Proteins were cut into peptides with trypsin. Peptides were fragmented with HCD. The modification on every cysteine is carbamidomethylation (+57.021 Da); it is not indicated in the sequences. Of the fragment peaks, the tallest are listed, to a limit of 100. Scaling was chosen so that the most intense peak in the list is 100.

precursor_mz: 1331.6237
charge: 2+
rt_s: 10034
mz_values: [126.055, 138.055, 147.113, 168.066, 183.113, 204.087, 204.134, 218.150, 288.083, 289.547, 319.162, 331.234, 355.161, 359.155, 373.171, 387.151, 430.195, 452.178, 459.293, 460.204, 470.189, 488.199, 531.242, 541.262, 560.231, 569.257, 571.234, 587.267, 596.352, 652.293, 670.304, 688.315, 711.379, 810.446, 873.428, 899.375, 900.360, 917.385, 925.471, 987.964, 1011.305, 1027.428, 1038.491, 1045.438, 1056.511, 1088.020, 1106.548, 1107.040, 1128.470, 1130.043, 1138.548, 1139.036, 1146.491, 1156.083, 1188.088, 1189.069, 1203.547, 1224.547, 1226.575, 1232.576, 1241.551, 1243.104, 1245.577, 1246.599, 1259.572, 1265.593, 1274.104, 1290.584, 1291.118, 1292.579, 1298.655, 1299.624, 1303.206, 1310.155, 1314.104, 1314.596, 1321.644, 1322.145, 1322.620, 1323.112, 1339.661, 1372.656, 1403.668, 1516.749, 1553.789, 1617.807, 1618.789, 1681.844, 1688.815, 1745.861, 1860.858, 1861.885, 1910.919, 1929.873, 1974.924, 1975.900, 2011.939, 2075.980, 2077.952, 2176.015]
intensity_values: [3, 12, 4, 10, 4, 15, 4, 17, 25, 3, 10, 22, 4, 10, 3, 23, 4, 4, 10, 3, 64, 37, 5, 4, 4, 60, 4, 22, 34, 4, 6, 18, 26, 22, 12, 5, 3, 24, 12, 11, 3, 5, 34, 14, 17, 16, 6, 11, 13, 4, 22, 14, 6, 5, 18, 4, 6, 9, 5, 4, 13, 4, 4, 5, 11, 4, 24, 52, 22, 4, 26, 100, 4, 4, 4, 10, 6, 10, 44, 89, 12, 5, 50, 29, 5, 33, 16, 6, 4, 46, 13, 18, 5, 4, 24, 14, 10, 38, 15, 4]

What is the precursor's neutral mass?
2661.233 Da, obtained as 2 × (m/z − 1.00728).

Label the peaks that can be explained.
147.113 -> y1, 218.150 -> y2, 331.234 -> y3, 459.293 -> y4, 596.352 -> y5, 711.379 -> y6, 810.446 -> y7, 925.471 -> y8, 1056.511 -> y9, 1203.547 -> y10, 1290.584 -> y11, 1403.668 -> y12, 1516.749 -> y13, 1617.807 -> y14, 1745.861 -> y16, 873.428 -> y16(2+), 1974.924 -> y18, 987.964 -> y18(2+), 2075.980 -> y19, 1038.491 -> y19(2+), 1088.020 -> y20(2+), 1138.548 -> y21(2+), 1188.088 -> y22(2+), 1274.104 -> y24(2+), 288.083 -> b3, 387.151 -> b4, 488.199 -> b5, 587.267 -> b6, 688.315 -> b7, 917.385 -> b9, 1045.438 -> b11, 1146.491 -> b12, 1259.572 -> b13, 1372.656 -> b14, 1226.575 -> y11-64, 1339.661 -> y12-64, 1553.789 -> y14-64, 1910.919 -> y18-64, 1106.548 -> y21-64(2+), 1130.043 -> y21-17(2+), 1156.083 -> y22-64(2+), 1265.593 -> y24-17(2+), 470.189 -> b5-18, 569.257 -> b6-18, 670.304 -> b7-18, 899.375 -> b9-18, 900.360 -> b9-17, 1027.428 -> b11-18, 1128.470 -> b12-18, 1241.551 -> b13-18, 359.155 -> a4, 460.204 -> a5, 1299.624 -> precursor-64(2+), 1322.620 -> precursor-18(2+), 1323.112 -> precursor-17(2+), 373.171 -> GDVT internal, 430.195 -> VTND internal, 1107.040 -> y21-64(2+) iso1

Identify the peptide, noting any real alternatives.
DGDVTVTNDGATILSM[+15.9949]MDVDHQIAK
Match confidence: 0.95

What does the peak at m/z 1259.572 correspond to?
The peak at m/z 1259.572 belongs to b13, i.e. the first 13 residues (DGDVTVTNDGATI), charge 1+.

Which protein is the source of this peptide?
T-complex protein 1 subunit epsilon (CCT5, P48643), residues 65 to 89.